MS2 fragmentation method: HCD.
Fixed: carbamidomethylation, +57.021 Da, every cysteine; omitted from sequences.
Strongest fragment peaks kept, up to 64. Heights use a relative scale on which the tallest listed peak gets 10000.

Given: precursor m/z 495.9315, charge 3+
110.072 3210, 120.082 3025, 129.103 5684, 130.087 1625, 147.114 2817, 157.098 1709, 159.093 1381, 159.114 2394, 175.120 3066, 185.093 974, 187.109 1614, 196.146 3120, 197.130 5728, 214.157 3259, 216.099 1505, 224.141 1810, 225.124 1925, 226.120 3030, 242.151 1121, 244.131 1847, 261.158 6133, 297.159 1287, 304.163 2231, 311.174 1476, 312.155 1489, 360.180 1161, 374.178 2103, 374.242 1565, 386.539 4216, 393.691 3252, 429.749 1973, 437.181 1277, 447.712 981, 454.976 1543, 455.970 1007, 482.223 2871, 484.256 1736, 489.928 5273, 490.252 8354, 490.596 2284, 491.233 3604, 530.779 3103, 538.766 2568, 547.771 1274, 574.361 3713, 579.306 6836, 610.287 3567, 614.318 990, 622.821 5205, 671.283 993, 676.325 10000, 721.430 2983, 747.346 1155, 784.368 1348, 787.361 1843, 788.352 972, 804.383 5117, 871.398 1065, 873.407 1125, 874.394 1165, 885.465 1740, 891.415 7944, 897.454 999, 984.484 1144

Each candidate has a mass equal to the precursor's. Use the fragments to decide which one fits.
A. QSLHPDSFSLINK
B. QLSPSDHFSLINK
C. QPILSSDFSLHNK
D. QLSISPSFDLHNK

Which one? B, QLSPSDHFSLINK. Matches (b and y ions) = 7 for A, 10 for B, 3 for C and 5 for D.

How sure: 99%
Peaks accounted for: {"parent-NH3^3": 490.252, "y10^2": 579.306, "y2": 261.158, "y1-H2O": 129.103, "parent-H2O^3": 489.928, "y11^2": 622.821, "y10^3": 386.539, "y5": 574.361, "b9-H2O^2": 491.233, "b6-H2O": 610.287, "a2": 214.157, "immonium H": 110.072, "y9^2": 530.779, "immonium F": 120.082, "y6": 721.430, "y1": 147.114, "b7-H2O^2": 374.178, "y7^2": 429.749, "b2-NH3": 225.124, "y2-NH3": 244.131, "b2-H2O": 224.141, "int. SP-CO": 157.098, "y1-NH3": 130.087, "y3": 374.242, "b3-NH3": 312.155, "b3-H2O": 311.174, "int. PSDH": 437.181, "b10-H2O^2": 547.771, "b7-H2O": 747.346, "b2": 242.151, "int. PSDHFS": 671.283, "b8-H2O^2": 447.712, "int. SP": 185.093}